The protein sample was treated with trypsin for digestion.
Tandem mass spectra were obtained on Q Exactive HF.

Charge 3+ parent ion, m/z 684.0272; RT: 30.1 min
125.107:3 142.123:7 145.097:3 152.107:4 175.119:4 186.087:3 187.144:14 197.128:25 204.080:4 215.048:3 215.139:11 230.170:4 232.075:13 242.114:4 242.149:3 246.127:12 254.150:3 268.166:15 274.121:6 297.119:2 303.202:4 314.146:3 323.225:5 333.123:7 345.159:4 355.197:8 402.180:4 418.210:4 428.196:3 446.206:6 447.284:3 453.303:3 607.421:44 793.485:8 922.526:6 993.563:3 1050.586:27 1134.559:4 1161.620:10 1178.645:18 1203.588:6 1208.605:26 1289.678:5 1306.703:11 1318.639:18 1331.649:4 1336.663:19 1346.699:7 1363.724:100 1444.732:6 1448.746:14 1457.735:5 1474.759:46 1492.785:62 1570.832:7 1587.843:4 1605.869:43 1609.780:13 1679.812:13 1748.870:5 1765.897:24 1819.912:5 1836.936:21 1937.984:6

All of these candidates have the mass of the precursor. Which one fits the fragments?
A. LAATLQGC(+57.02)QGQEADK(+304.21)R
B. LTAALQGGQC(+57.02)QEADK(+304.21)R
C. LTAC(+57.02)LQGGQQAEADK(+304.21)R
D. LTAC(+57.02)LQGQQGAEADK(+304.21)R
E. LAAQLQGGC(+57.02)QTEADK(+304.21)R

Chosen: D (LTAC(+57.02)LQGQQGAEADK(+304.21)R). b and y ions matched: 5 for A, 6 for B, 9 for C, 11 for D and 4 for E.

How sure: 99%
Peaks accounted for:
175.119: y1
186.087: QG internal
187.144: a2
197.128: b2-H2O
204.080: AC(+57.02)-CO internal
215.139: b2
232.075: AC(+57.02) internal
242.149: LQ internal
246.127: C(+57.02)L-CO internal
268.166: b3-H2O
274.121: C(+57.02)L internal
314.146: QGQ internal
333.123: TAC(+57.02) internal
345.159: AC(+57.02)L internal
402.180: C(+57.02)LQ internal
418.210: a4
428.196: b4-H2O
446.206: b4
607.421: y2
793.485: y4
922.526: y5
993.563: y6
1050.586: y7
1161.620: y8-NH3
1178.645: y8
1289.678: y9-NH3
1306.703: y9
1346.699: y10-NH3
1363.724: y10
1474.759: y11-NH3
1587.843: y12-NH3